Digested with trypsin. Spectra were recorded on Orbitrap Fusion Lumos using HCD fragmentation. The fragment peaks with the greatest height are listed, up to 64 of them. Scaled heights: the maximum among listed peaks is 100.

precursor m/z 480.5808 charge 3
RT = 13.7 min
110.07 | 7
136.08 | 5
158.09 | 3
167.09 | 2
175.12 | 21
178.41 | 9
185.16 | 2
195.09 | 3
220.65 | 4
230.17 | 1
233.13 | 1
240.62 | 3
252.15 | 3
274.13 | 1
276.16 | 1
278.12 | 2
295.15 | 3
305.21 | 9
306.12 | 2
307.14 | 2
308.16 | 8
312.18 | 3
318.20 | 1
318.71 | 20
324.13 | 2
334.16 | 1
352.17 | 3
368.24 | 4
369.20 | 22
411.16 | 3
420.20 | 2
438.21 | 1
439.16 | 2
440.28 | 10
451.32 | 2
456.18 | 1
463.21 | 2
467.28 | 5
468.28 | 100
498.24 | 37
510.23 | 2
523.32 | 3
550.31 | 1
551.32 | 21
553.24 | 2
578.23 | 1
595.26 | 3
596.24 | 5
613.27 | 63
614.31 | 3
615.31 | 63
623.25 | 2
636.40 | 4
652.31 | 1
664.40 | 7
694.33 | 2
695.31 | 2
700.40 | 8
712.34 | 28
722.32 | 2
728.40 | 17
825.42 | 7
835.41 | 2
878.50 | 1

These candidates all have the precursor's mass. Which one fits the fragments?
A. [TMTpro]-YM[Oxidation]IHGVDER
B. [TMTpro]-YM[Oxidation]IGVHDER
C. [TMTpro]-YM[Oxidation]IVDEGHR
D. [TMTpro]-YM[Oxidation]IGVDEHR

Select C ([TMTpro]-YM[Oxidation]IVDEGHR).

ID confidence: near certain, 99%
Matched peaks: 110.07 = immonium H, 136.08 = immonium Y, 158.09 = y(1)-NH3, 167.09 = int. GH-CO, 175.12 = y(1), 195.09 = int. GH, 240.62 = y(4)-H2O²⁺, 295.15 = y(2)-NH3, 305.21 = cleaved tag, 306.12 = int. EGH-H2O, 307.14 = y(5)²⁺, 312.18 = y(2), 324.13 = int. EGH, 352.17 = y(3)-NH3, 369.20 = y(3), 439.16 = int. DEGH, 440.28 = a(1), 468.28 = b(1), 498.24 = y(4), 551.32 = b(2)-CH4SO, 595.26 = y(5)-H2O, 596.24 = y(5)-NH3, 613.27 = y(5), 615.31 = b(2), 664.40 = b(3)-CH4SO, 694.33 = y(6)-H2O, 695.31 = y(6)-NH3, 700.40 = a(3), 712.34 = y(6), 728.40 = b(3), 825.42 = y(7), 878.50 = b(5)-CH4SO